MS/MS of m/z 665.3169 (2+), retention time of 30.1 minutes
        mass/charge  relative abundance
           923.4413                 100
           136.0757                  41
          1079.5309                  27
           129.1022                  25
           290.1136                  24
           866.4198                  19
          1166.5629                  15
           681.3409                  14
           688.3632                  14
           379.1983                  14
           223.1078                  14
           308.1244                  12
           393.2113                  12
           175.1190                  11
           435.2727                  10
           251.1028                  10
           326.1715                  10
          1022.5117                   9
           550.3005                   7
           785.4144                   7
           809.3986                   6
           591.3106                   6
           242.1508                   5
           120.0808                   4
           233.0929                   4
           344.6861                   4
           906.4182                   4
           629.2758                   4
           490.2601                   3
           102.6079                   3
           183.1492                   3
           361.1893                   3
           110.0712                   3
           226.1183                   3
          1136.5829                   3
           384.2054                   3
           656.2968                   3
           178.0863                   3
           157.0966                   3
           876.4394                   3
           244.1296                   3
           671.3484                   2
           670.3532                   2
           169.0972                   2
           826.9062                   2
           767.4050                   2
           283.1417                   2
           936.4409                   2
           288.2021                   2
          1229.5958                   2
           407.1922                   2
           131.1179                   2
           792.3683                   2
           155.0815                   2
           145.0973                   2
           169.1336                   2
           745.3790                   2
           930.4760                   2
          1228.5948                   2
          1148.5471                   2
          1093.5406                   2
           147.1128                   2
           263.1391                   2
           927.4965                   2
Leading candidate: YSGVGGQMDFIR [confident]
Theoretical neutral mass: 1328.6183 Da | Share of listed intensity explained: 75% | From protein: Acetyl-CoA hydrolase/transferase (Celly_2056, F0REA3) | Taxon: Cellulophaga lytica | Measured neutral mass: 1328.619 Da | Specificity: one end was not made by the enzyme | Order not shown by the fragments: none
Peak labels: {"923.4413": "y8", "136.0757": "imm(Y)", "1079.5309": "y10", "129.1022": "internal GV-CO", "290.1136": "b3-H2O", "866.4198": "y7", "1166.5629": "y11", "681.3409": "y5", "379.1983": "a4", "223.1078": "a2", "308.1244": "b3", "175.1190": "y1", "435.2727": "y3", "251.1028": "b2", "1022.5117": "y9", "550.3005": "y4", "809.3986": "y6", "120.0808": "imm(F)", "233.0929": "b2-H2O", "906.4182": "y8-NH3", "226.1183": "internal SGV-H2O", "157.0966": "internal GV", "244.1296": "internal SGV", "288.2021": "y2", "407.1922": "b4", "792.3683": "y6-NH3", "1148.5471": "y11-H2O"}

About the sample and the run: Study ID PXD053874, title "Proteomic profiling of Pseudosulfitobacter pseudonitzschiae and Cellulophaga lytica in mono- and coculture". Species listed for the study: Cellulophaga lytica and Pseudosulfitobacter pseudonitzschiae. Sample details: material: cells from agar colonies; medium: RMAR agar (1.2% agar). Proteins were digested with trypsin. Mass spectrometer Orbitrap Exploris 480, fragmentation HCD.